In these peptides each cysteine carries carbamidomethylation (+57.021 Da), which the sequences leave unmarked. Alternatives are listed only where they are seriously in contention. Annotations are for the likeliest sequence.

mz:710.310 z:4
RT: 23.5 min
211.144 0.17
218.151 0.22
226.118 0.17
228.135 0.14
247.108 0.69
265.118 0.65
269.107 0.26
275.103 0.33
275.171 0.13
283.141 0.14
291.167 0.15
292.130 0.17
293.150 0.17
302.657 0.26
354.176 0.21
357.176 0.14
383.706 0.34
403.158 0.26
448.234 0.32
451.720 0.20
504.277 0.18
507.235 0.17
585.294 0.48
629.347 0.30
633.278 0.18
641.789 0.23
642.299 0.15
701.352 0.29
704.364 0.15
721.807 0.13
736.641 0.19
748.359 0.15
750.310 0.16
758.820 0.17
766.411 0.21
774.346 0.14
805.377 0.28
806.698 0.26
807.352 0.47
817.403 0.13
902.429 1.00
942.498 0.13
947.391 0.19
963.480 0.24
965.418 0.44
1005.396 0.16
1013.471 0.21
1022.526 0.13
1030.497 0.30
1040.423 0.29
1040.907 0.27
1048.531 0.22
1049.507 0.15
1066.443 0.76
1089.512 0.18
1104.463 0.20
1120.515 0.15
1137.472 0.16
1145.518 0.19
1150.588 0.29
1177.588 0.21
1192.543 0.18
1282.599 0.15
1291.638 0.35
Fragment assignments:
448.23: y3 +CIR
585.29: y4 +H
293.15: y4++
748.36: y5 +Y
805.38: y6 +G
902.43: y7 +P
451.72: y7++
1030.50: y8 +Q
1145.52: y9 +D
1282.60: y10 +H
641.79: y10++
721.81: y11++ +C
947.39: y14++ +CQY
1040.42: y16++ +AD
1104.46: y17++ +K
736.64: y17+++
774.35: y18+++ +L
806.70: y19+++ +P
1013.47: y8-NH3
507.24: y8-NH3++
633.28: y10-NH3++
275.10: b2-H2O
403.16: b3-H2O
265.12: a2
211.14: internal-PL
226.12: internal-QP
283.14: internal-QPG
292.13: internal-YQ
Sequence: EYQPLKADCQYCHDQPGYHCIR
P(correct): 0.99
Chemical formula: C121H176N36O38S3
Theoretical neutral mass: 2837.2108 Da
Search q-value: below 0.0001
Protein: Retinaldehyde binding protein (EmuJ_001146700, A0A068YGH9)
Observed mass: 2837.211 Da
Stretches of unproven order: E1-Q3, A7-D8, C9-Y11, C20-R22

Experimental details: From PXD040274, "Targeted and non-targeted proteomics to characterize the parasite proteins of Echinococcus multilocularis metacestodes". Sample from Echinococcus multilocularis. Sample conditions: material: metacestode vesicle tissue; method: nanoLC C18, Q Exactive, data-dependent label-free. Protease used: trypsin. Fragmentation used: HCD.